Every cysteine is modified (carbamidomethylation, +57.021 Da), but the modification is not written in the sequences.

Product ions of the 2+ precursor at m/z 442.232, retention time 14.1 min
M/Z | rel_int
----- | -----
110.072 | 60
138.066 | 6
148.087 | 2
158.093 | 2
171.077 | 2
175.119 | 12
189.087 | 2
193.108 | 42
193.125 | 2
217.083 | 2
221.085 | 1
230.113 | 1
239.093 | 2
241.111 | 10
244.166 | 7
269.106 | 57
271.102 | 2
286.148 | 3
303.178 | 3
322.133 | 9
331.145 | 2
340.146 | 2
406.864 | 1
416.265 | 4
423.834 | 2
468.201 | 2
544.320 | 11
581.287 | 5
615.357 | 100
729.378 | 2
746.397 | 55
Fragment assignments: 110.072 is Imm-H, 158.093 is y1-NH3, 175.119 is y1, 241.111 is a2, 269.106 is b2, 286.148 is y2-NH3, 303.178 is y2, 322.133 is b3-H2O, 331.145 is internal MAQ, 340.146 is b3, 416.265 is y3, 468.201 is b4, 544.320 is y4, 581.287 is b5, 615.357 is y5, 729.378 is y6-NH3, 746.397 is y6
Likeliest peptide: HMAQLQR [99%]
Modified residues: none; Chemical formula: C36H62N14O10S; From protein: Exocyst complex component 8 (EXOC8, Q8IYI6); Neutral mass: 882.449 Da; Residues the ladder does not order: none

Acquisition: The sample under study is from Homo sapiens. Fragmentation = HCD.